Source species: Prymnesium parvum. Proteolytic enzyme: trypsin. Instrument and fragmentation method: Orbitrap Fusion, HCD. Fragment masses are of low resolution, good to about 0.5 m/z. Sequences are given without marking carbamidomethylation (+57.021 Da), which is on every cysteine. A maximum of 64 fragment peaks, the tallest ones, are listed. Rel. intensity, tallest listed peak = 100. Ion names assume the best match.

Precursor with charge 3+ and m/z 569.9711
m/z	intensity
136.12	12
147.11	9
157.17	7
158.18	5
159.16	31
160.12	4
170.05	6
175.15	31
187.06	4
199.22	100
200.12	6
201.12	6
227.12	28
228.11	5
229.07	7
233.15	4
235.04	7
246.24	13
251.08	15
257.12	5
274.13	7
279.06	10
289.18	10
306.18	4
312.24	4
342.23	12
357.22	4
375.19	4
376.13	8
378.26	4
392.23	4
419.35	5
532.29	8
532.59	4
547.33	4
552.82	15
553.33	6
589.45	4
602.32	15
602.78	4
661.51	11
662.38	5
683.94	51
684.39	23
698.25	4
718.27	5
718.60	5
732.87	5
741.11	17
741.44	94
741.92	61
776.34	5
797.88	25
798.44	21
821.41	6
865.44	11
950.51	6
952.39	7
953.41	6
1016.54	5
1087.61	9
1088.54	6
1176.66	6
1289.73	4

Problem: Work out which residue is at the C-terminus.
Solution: R (arginine).

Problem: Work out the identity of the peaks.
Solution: 175.15 y1 +R | 306.18 y2 +M | 419.35 y3 +L | 532.29 y4 +L | 661.51 y5 +E | 552.82 y9²⁺ | 602.32 y10²⁺ +V | 683.94 y11²⁺ +Y | 741.44 y12²⁺ +D | 797.88 y13²⁺ +L | 227.12 b2 +LL | 342.23 b3 +D | 1176.66 b10 | 1289.73 b11 +L | 157.17 y1-H2O | 289.18 y2-NH3 | 1016.54 y8-NH3 | 1087.61 y9-NH3 | 199.22 a2 | 136.12 immonium Y | 662.38 y5+i | 1088.54 y9-NH3+i

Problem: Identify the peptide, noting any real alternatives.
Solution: LLDYVATRDELLMR (0.99)

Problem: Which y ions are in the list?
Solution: y1, y2, y3, y4, y5, y9, y10, y11, y12 and y13.

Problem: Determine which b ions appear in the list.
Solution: b2, b3, b10 and b11.

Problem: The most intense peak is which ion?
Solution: The peak at m/z 199.22 is assigned to a2, which represents the first 2 residues (LL), charge 1+, minus CO.

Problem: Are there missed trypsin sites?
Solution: Cleavage was missed after R8, for a total of 1.